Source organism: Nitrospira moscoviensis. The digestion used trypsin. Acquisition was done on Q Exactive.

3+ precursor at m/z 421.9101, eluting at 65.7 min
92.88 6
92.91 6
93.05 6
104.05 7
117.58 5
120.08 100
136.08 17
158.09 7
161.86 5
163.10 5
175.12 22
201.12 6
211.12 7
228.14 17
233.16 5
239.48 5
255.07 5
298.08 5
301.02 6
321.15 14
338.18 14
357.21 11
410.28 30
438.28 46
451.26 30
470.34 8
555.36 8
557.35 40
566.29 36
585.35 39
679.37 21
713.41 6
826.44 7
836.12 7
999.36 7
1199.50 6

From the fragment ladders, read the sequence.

Precursor m/z 421.9101, charge 3+, neutral mass 1262.708 Da.

The y-ion series, read from the C-terminus, with a start of 19.018 (water plus a proton):
y1 175.12: +156.10 = R
y2 338.18: +163.06 = Y
y3 451.26: +113.08 = L/I
y4 566.29: +115.03 = D
y5 679.37: +113.08 = L/I
y6 826.44: +147.07 = F
Going from the last y ion to the whole peptide (MH+): 437.28 = a stretch of undetermined residues

Reading the b ions from the N-terminus, with a proton (1.007) as the start:
b2 228.14: +227.13 = a gap consistent with A + R, or L/I + N, or Q + V
b4 438.28: +210.14 = a gap consistent with L/I + P
b5 585.35: +147.07 = F

From these steps alone: [gap 227.13][gap 210.14]FLDLYR. L = Leu or Ile.

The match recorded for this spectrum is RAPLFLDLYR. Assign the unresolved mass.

RA accounts for the 227.13 gap (calc. 227.138).
PL accounts for the 210.14 gap (calc. 210.137).
The whole peptide comes to 1262.714 Da, against 1262.708 measured.

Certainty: near certain
Fragment matches:
120.08 immonium F
136.08 immonium Y
158.09 y1-NH3
163.10 b3^2
175.12 y1
211.12 b2-NH3
228.14 b2
321.15 y2-NH3
338.18 y2
410.28 a4
438.28 b4
451.26 y3
557.35 a5
566.29 y4
585.35 b5
679.37 y5
826.44 y6